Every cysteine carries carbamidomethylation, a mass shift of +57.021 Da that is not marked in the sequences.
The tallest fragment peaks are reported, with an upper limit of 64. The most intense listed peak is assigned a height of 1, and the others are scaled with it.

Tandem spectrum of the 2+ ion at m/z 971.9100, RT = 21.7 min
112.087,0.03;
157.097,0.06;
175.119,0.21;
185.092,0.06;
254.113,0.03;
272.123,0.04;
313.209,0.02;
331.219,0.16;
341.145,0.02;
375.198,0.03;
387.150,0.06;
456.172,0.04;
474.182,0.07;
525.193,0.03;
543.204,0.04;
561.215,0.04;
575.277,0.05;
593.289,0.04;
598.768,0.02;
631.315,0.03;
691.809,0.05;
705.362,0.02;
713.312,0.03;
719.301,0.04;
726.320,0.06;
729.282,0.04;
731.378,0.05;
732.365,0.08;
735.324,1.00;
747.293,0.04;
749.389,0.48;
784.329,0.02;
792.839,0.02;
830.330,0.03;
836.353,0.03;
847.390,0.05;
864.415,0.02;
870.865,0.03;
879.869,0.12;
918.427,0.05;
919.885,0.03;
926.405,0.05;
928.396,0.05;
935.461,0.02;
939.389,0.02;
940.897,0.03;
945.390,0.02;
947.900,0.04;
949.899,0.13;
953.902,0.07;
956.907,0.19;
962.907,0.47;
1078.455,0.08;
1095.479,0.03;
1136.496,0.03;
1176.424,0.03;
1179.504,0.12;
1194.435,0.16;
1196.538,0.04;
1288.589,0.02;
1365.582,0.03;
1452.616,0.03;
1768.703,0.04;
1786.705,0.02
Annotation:
175.119 → y1 +R
331.219 → y2 +R
749.389 → y6
864.415 → y7 +D
935.461 → y8 +A
1095.479 → y9 +C
1196.538 → y10 +T
598.768 → y10 2+
691.809 → y11 2+ +W
735.324 → y12 2+ +S
792.839 → y13 2+ +D
836.353 → y14 2+ +S
879.869 → y15 2+ +S
928.396 → y16 2+ +P
185.092 → b2 +SP
272.123 → b3 +S
474.182 → b5 +SD
561.215 → b6 +S
747.293 → b7 +W
1194.435 → b11
1768.703 → b16
313.209 → y2-H2O
631.315 → y5-NH3
731.378 → y6-H2O
732.365 → y6-NH3
847.390 → y7-NH3
918.427 → y8-NH3
1078.455 → y9-NH3
1179.504 → y10-NH3
1365.582 → y11-NH3
1452.616 → y12-NH3
726.320 → y12-H2O 2+
784.329 → y13-NH3 2+
870.865 → y15-H2O 2+
919.885 → y16-NH3 2+
254.113 → b3-H2O
341.145 → b4-H2O
456.172 → b5-H2O
543.204 → b6-H2O
729.282 → b7-H2O
830.330 → b8-H2O
1176.424 → b11-H2O
157.097 → a2
719.301 → a7
962.907 → precursor-H2O 2+
387.150 → int(PSSD)
112.087 → immonium R-NH3
Proposed peptides:
1) SPSSDSWTCADTSTERR (confidence 0.99)
Modified residues: only the fixed ones
Elemental formula: C76H119N25O33S
Precursor error: -3.5 ppm
Intensity explained: 84%
Protein's organism: Homo sapiens
Precursor neutral mass: 1941.805 Da

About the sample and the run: Species of origin: Homo sapiens. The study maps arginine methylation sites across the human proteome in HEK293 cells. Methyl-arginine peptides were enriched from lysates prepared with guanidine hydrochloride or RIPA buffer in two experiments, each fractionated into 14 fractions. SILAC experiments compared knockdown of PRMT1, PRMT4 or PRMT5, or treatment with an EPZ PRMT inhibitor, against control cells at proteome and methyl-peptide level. Sample conditions: strain: HEK293; material: cells; extract: total proteome; method: SILAC labelling; fraction: 09. The proteins were cleaved with trypsin. Note that fragmentation was by HCD.